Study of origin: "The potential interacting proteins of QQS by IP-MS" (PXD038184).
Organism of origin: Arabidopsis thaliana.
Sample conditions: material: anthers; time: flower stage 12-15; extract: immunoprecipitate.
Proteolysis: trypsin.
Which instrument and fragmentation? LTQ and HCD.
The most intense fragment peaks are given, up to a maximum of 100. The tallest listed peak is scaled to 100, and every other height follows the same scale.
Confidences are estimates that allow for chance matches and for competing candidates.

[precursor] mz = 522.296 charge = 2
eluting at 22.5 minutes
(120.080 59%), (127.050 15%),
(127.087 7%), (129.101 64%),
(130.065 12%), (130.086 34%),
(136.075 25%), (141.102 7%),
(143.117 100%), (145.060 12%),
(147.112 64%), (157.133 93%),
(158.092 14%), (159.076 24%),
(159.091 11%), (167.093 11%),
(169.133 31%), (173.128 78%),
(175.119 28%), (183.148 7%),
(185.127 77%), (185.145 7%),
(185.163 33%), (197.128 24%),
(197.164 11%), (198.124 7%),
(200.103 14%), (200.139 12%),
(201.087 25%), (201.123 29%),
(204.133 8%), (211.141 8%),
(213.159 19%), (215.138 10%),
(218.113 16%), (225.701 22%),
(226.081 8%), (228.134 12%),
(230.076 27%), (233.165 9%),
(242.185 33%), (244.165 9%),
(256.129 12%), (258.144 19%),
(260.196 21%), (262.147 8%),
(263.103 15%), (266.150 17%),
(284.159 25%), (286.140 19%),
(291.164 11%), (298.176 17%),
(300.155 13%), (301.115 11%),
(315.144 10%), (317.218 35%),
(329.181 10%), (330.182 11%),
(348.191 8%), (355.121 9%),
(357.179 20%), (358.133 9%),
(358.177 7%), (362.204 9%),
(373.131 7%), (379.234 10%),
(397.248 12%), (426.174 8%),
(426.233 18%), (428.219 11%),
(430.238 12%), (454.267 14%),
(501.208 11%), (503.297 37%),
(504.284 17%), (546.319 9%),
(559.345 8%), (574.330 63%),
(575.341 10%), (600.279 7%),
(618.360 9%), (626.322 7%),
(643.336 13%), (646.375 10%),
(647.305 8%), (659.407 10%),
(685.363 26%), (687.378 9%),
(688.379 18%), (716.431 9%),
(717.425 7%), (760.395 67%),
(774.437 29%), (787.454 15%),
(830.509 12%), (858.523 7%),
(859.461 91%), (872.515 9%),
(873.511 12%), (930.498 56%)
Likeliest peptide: LAVE[Carbamidomethyl]AWGLK
Conf.: 0.90
Not ruled out: none close
Chemical formula: C49H78N12O13
Calculated monoisotopic mass: 1042.5811 Da
Explained intensity: 37%
Cleavages seen: 8 of 8
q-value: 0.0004
Residues the ladder does not order: none
Marked peaks:
129.10	y1-H2O
130.09	y1-NH3
147.11	y1
157.13	a2
159.09	imm(W)
185.13	b2
242.19	y2-H2O
260.20	y2
315.14	internal AWG
317.22	y3
430.24	y7(2+)
501.21	internal E[Carbamidomethyl]AWG
503.30	y4
574.33	y5
760.40	y6
859.46	y7
930.50	y8